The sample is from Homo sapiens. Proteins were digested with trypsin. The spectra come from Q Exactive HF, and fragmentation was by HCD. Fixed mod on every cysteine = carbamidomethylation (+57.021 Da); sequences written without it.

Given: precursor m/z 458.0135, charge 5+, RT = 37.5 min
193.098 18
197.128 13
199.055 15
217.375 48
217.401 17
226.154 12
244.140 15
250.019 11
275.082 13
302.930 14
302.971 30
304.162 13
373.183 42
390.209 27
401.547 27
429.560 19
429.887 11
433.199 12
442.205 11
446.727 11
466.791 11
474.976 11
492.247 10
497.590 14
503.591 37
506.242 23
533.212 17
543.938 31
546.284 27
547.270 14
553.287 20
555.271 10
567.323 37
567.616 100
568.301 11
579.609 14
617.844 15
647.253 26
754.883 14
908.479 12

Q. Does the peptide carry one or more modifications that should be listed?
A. The answer is no.

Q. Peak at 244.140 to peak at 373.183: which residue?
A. They sit 129.043 apart, and that matches glutamate (E) (residue mass 129.043).

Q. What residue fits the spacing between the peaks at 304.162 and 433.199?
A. The difference is 129.037, which corresponds to glutamate (E), residue mass 129.043.

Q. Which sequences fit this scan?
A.
  RSECNMCNTPKYAKLEER, confident

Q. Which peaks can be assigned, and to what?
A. 244.140 b2 | 304.162 y2 | 373.183 b3 | 433.199 y3 | 503.591 y12(3+) | 533.212 b4 | 546.284 y4 | 547.270 y13(3+) | 567.323 y9(2+) | 617.844 y10(2+) | 647.253 b5 | 754.883 y12(2+) | 908.479 y7

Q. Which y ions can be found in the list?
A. y2, y3, y4, y7, y9, y10, y12 and y13.